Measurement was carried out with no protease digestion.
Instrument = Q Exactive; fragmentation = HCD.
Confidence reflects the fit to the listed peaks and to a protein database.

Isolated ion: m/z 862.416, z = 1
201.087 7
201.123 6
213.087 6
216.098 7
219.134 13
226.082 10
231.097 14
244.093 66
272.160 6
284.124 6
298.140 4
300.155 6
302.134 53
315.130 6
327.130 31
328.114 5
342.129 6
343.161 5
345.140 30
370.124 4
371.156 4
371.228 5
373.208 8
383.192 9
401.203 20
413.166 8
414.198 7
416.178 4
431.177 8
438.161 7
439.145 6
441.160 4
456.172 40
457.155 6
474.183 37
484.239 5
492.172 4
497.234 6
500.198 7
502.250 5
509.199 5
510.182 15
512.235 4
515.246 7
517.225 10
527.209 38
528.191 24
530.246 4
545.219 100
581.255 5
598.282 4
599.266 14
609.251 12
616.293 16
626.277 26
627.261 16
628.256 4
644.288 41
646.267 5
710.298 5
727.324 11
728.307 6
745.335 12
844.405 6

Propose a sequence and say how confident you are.
NETEAVTV
Reliability: 99%
Lower-ranked matches: nothing close

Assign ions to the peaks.
int. EA 201.087, y2-H2O 201.123, int. ET-H2O 213.087, a2 216.098, y2 219.134, int. ET 231.097, b2 244.093, int. AVT 272.160, int. TEA-H2O 284.124, int. EAV 300.155, int. TEA 302.134, b3 345.140, y4-H2O 371.228, int. TEAV 401.203, int. ETEA 431.177, b4-H2O 456.172, b4-NH3 457.155, b4 474.183, a5 517.225, b5-H2O 527.209, b5-NH3 528.191, b5 545.219, a6 616.293, b6-H2O 626.277, b6-NH3 627.261, b6 644.288, b7-H2O 727.324, b7-NH3 728.307, b7 745.335, precursor-H2O 844.405

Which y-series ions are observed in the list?
y2.

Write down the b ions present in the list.
b2, b3, b4, b5, b6 and b7.

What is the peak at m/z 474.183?
The peak at m/z 474.183 is assigned to b4, which represents the first 4 residues (NETE), charge 1+.